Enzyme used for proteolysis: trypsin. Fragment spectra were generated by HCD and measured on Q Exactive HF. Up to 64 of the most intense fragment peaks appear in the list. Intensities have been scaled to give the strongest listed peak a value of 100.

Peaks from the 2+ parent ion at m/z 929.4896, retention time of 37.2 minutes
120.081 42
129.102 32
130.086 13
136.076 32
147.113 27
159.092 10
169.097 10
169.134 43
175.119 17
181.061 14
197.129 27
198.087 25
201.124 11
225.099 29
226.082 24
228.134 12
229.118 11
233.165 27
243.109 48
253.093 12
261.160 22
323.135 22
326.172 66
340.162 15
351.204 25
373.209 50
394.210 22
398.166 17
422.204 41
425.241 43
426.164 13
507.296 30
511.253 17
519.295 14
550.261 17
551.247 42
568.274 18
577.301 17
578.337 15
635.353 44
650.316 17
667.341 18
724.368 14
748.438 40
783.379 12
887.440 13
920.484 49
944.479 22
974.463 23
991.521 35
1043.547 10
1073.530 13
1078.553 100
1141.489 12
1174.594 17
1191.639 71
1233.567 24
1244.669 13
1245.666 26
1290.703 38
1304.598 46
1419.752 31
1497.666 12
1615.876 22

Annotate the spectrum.
y1 +K	147.11
y3 +GF	351.20
y5 +GV	507.30
y6 +A	578.34
y7 +G	635.35
y8 +I	748.44
y10 +GD	920.48
y11 +A	991.52
y12 +S	1078.55
y13 +I	1191.64
y14 +V	1290.70
y15 +E	1419.75
y17 +PV	1615.88
b2 +QN	243.11
b3 +P	340.16
b5 +VE	568.27
b6 +V	667.34
y1-H2O	129.10
y1-NH3	130.09
b2-H2O	225.10
b2-NH3	226.08
b3-NH3	323.14
b4-NH3	422.20
b5-H2O	550.26
b5-NH3	551.25
b6-NH3	650.32
int(PV-CO)	169.13
int(PV)	197.13
int(IS)	201.12
int(AGV)	228.13
int(VE)	229.12
int(PVE)	326.17
int(PVEV)	425.24
immonium F	120.08

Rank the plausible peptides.
QNPVEVISAGDIGAGVGFK
Certainty: firm
Other possibilities: -
Likely interfering peptide: VGGDNIAC[Carbamidomethyl]VSYFGFPEK, charge 2, m/z 930.44; its peaks: y3 373.21, y5 577.30, y6 724.37, y8 974.46, y9 1073.53, y10 1233.57, y11 1304.60